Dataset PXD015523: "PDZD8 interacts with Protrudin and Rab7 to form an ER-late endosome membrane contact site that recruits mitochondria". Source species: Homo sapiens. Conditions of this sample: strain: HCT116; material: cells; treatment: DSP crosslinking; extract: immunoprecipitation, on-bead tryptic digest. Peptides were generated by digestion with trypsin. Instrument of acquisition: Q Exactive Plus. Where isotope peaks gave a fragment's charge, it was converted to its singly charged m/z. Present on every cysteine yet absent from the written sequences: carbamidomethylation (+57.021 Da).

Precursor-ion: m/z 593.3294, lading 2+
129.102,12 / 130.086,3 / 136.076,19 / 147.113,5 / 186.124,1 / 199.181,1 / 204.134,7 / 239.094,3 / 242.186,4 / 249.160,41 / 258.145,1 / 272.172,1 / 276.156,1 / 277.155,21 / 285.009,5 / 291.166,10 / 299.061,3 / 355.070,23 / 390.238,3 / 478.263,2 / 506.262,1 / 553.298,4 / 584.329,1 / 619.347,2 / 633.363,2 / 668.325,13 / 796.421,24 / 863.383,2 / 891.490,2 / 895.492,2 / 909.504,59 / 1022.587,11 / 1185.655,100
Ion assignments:
147.113  y1
204.134  y2
291.166  y3
553.298  y5
668.325  y6
909.504  y8
1022.587  y9
277.155  b2
390.238  b3
633.363  b5
796.421  b6
895.492  b7
129.102  y1-H2O
130.086  y1-NH3
186.124  y2-H2O
891.490  y8-H2O
249.160  a2
584.329  precursor-H2O 2+
1185.655  precursor
242.186  int. LK
506.262  int. KDYV
136.076  Y immonium
Leading candidate: YILKDYVSGK
Match confidence: near certain, 99%
Competing matches: none close
Mods: none; Formula: C56H88N12O16; Monoisotopic mass: 1184.6441 Da; Mass error: +0.1 ppm; Intensity explained: 89%; Bonds covered: 9 of 9; Organism: Homo sapiens; Order not fixed by the main ion series: none